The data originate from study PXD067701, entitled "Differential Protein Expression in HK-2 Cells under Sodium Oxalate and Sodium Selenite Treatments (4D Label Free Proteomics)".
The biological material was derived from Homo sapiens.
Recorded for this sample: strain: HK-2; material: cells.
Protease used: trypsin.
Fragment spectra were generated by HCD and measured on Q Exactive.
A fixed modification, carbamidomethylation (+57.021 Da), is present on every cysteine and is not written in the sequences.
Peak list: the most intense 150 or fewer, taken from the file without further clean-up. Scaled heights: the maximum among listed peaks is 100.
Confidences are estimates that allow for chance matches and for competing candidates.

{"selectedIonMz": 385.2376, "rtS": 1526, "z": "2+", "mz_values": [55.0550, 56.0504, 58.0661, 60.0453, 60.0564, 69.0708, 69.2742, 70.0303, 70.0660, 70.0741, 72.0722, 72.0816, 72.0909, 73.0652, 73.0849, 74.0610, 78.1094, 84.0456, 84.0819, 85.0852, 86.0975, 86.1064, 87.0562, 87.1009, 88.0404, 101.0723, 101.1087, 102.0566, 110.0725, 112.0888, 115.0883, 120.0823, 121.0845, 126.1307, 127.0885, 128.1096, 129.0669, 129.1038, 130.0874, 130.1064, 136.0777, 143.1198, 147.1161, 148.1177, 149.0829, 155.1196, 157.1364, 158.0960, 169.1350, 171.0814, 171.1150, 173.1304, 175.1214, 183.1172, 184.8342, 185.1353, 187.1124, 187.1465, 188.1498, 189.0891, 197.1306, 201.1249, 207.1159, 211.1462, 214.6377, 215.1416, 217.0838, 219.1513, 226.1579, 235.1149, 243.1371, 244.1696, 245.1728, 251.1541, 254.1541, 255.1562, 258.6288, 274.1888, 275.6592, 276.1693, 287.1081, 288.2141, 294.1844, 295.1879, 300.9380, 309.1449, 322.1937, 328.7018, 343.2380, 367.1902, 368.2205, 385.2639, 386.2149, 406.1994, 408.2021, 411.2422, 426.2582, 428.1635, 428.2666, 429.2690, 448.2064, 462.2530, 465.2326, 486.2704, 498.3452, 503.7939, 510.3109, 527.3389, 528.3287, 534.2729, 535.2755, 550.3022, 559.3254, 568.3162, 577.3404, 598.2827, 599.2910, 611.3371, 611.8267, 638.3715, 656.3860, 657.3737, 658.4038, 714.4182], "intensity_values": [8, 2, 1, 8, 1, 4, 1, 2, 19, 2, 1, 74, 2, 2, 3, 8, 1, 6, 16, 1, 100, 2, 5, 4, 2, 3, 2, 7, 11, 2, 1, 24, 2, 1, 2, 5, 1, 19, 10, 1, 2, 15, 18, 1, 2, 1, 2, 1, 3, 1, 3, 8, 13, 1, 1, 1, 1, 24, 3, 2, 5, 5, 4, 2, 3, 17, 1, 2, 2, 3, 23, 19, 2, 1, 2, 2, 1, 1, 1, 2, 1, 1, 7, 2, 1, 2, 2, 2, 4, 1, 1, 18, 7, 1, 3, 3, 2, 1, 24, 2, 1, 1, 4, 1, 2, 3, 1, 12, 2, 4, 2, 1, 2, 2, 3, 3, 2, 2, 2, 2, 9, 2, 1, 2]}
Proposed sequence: IEVPGVR (favoured)
Measured neutral mass: 768.461 Da
Peak assignments: imm(P) (70.0660); imm(V) (72.0816); imm(V) isotope (73.0849); imm(E-H2O) (84.0456); imm(L/I) (86.0975); imm(L/I) isotope (87.1009); imm(E) (102.0566); imm(R-NH3) (112.0888); y1-NH3 (158.0960); internal-VP-CO (169.1350); y1 (175.1214); internal-VP (197.1306); y4^2+ (214.6377); a2 (215.1416); b2 (243.1371); internal-VPG (254.1541); y2 (274.1888); y4-NH3 (411.2422); y4 (428.2666); y4 isotope (429.2690); y5-NH3 (510.3109); y5 (527.3389); b6-H2O (577.3404); y6-H2O (638.3715); y6 (656.3860)